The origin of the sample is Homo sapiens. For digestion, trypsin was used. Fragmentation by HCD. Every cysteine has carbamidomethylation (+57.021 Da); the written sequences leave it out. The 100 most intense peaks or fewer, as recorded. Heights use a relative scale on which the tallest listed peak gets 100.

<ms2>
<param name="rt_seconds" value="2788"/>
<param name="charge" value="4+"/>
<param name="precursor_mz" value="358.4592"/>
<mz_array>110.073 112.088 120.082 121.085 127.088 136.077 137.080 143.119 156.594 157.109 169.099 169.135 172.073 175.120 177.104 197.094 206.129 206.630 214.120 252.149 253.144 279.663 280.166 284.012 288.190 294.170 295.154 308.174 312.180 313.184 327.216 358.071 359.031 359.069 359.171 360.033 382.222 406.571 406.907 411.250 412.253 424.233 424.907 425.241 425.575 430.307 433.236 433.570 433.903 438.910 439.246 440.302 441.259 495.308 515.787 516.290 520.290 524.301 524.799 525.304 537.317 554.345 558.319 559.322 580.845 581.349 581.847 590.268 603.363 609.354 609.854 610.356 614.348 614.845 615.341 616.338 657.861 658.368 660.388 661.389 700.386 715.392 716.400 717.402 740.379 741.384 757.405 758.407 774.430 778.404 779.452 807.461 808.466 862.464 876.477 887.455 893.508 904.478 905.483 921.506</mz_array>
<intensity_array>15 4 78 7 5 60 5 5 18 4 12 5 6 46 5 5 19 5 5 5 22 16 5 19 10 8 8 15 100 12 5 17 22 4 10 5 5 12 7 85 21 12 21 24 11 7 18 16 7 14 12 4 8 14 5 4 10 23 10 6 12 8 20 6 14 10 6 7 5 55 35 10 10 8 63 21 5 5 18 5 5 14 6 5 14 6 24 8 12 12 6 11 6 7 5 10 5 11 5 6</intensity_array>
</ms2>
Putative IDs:
- VNGIRIYGFVHR, 0.99
Elemental formula: C66H103N21O15
Monoisotopic mass: 1429.7943 Da
Matched intensity: 60%
Bonds covered: 9 of 11
Species: Homo sapiens
Ions assigned: 175.120 = y1, 312.180 = y2, 156.594 = y2^2, 411.250 = y3, 206.129 = y3^2, 558.319 = y4, 279.663 = y4^2, 615.341 = y5, 308.174 = y5^2, 778.404 = y6, 524.301 = y8^2, 580.845 = y9^2, 609.354 = y10^2, 406.571 = y10^3, 214.120 = b2, 157.109 = y1-18, 294.170 = y2-18, 295.154 = y2-17, 515.787 = y8-17^2, 657.861 = y11-17^2, 197.094 = b2-17, 172.073 = int. NG, 327.216 = int. GIR, 440.302 = int. GIRI, 441.259 = int. NGIR, 110.073 = imm(H), 112.088 = imm(R-17), 120.082 = imm(F), 136.077 = imm(Y), 121.085 = imm(F) iso1, 137.080 = imm(Y) iso1, 206.630 = y3^2 iso1, 280.166 = y4^2 iso1, 313.184 = y2 iso1, 406.907 = y10^3 iso1, 412.253 = y3 iso1, 516.290 = y8-17^2 iso1, 524.799 = y8^2 iso1, 525.304 = y8^2 iso2, 559.322 = y4 iso1, 581.349 = y9^2 iso1, 581.847 = y9^2 iso2, 609.854 = y10^2 iso1, 610.356 = y10^2 iso2, 658.368 = y11-17^2 iso1